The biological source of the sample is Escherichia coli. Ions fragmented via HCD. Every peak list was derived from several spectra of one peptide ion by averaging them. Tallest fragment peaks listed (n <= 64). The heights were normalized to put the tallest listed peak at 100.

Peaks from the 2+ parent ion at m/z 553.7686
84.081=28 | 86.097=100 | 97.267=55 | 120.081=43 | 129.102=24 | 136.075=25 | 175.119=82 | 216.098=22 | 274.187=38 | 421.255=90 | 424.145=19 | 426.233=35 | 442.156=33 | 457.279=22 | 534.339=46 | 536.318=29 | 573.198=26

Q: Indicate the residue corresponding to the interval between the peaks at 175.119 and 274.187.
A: With a residue mass of 99.068, valine (V) matches the gap of 99.068.

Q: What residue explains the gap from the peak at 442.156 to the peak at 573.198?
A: They sit 131.042 apart, and that matches methionine (M) (residue mass 131.040).

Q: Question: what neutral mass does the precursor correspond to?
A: Result 1105.523 Da; calc: (m/z − 1.00728) × 2.

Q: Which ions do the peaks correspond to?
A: 175.119 y1, 274.187 y2, 421.255 y3, 534.339 y4, 442.156 b4, 573.198 b5, 424.145 b4-H2O, 216.098 int(TN), 86.097 L/I immonium, 120.081 F immonium

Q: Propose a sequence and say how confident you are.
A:
1. Q[-17.0265]DTNMLFVR (confidence 0.99)